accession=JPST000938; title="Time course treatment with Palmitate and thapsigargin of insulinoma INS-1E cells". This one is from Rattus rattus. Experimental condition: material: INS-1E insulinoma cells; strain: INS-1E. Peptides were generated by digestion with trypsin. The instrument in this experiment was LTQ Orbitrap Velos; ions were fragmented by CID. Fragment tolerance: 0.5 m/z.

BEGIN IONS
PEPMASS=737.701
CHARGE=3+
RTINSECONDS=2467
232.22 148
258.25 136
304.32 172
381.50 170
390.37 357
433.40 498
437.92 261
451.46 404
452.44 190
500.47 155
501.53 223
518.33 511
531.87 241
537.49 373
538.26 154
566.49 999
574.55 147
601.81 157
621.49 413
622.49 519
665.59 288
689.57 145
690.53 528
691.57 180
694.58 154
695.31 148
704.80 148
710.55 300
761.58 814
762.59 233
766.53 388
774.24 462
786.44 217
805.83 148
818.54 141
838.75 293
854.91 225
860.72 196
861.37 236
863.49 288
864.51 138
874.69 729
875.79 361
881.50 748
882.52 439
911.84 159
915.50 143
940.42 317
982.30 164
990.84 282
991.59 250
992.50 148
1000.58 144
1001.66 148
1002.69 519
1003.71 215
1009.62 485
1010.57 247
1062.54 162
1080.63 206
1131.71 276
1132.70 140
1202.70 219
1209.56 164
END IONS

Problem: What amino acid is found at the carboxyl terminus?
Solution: R = arginine.

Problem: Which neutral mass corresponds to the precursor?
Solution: Subtract 1.00728 from the m/z and multiply the result by 3: 2210.081 Da.

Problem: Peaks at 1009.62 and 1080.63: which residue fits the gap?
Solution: A difference of 71.01 is observed; it matches alanine (A), residue mass 71.04.

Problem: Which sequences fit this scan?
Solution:
1) [iTRAQ8plex]-QGTVALQEAQDTM[Oxidation]QGTGR (secure)

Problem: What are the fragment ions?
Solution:
y2: 232.22
y4: 390.37
y5: 518.33
y7: 766.53
y8: 881.50
y9: 1009.62
y10: 1080.63
y11: 1209.56
b1: 433.40
b4: 690.53
b6: 874.69
b7: 1002.69
b8: 1131.71
b9: 1202.70
b12^2: 774.24
b14^2: 911.84
b15^2: 940.42
b16^2: 990.84
y8-18: 863.49
y9-18: 991.59
y10-18: 1062.54
y10-18^2: 531.87
b13-18^2: 838.75
b5 or y14^2: 761.58
b4+i: 691.57
b6+i: 875.79
y8+i: 882.52
y9-18+i: 992.50
b7+i: 1003.71
y9+i: 1010.57
b8+i: 1132.70

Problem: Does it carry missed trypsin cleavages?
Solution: No, none.

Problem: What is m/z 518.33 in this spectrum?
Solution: The peak at m/z 518.33 belongs to y5, i.e. the last 5 residues (QGTGR), charge 1+.

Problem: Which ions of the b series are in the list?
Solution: b1, b4, b6, b7, b8, b9, b12, b14, b15 and b16.

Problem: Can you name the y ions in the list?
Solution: y2, y4, y5, y7, y8, y9, y10 and y11.